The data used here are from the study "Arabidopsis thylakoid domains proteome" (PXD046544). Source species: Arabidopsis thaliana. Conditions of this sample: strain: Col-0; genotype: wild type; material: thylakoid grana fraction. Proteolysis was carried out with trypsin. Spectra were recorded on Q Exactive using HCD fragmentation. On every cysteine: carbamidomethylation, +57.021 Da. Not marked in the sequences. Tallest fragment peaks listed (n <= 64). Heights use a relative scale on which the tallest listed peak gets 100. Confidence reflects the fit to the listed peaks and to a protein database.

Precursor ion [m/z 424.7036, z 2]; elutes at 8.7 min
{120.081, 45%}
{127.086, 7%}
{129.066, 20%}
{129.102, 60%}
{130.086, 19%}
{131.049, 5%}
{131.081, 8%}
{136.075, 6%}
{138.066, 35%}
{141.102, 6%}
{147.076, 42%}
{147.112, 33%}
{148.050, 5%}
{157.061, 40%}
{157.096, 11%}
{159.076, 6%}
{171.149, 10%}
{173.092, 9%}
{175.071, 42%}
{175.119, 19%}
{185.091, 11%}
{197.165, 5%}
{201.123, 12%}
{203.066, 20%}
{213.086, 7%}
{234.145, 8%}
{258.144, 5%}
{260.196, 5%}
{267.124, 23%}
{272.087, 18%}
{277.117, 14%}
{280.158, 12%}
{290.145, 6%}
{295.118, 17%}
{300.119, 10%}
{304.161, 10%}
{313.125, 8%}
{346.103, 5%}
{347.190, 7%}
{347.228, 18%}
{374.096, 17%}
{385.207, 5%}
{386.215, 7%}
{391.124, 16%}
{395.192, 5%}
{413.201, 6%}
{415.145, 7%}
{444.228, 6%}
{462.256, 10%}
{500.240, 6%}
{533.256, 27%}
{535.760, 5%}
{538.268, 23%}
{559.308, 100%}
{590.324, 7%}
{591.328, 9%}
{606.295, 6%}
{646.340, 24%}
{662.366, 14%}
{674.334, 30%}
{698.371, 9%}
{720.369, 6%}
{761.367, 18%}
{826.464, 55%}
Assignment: SDLGEAEK (confidence 0.95)
Modifications: none; Formula: C34H57N9O16; Calculated mass: 847.3923 Da; Matched intensity: 24%; Backbone bonds with an ion: 5 of 7; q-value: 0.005; Observed mass: 847.393 Da; Residues the ladder does not order: G4-E5, A6-E7
Fragment assignments: y1-H2O (129.10); y1-NH3 (130.09); y1 (147.11); a2 (175.07); b2 (203.07); y2-H2O (258.14); y3 (347.19); y5 (533.26); y6 (646.34); y7 (761.37)